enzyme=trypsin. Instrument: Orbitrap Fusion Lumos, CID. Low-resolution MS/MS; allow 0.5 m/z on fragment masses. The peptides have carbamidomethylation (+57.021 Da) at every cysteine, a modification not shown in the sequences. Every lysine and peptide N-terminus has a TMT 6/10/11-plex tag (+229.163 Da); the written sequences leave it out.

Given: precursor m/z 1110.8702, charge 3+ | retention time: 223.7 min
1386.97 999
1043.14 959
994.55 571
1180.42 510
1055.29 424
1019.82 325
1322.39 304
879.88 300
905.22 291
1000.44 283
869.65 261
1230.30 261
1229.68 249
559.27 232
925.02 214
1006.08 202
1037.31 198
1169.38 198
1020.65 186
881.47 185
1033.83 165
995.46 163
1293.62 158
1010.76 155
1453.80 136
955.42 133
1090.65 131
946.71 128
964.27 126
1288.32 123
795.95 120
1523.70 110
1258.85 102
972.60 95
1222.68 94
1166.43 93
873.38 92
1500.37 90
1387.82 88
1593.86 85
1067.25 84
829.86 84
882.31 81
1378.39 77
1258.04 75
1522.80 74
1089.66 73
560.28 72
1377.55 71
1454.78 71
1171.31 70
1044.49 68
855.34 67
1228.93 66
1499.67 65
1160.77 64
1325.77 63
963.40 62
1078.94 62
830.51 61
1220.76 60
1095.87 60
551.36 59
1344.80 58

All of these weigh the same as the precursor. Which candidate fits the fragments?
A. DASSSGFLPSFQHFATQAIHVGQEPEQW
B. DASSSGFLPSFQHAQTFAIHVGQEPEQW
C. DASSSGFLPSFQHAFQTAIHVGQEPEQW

Candidate A, DASSSGFLPSFQHFATQAIHVGQEPEQW.

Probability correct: 0.99
Matched peaks:
mz,ion
559.27,y4
873.38,y7
1222.68,y10
1293.62,y11
1522.80,y13
1593.86,y14
1169.38,y20 2+
881.47,b7
994.55,b8
1325.77,b11
1453.80,b12
795.95,b13 2+
869.65,b14 2+
905.22,b15 2+
1019.82,b17 2+
1055.29,b18 2+
1180.42,b20 2+
1229.68,b21 2+
1258.04,b22 2+
1322.39,b23 2+
1386.97,b24 2+
925.02,b24 3+
1499.67,b26 2+
1000.44,b26 3+
1043.14,b27 3+
855.34,y7-H2O
946.71,b16-H2O 2+
1010.76,b17-H2O 2+
1171.31,b20-H2O 2+
1220.76,b21-H2O 2+
955.42,y8-NH3 or b16 2+
972.60,y8 or y26 3+
560.28,y4 isotope
882.31,b7 isotope
995.46,b8 isotope
1454.78,b12 isotope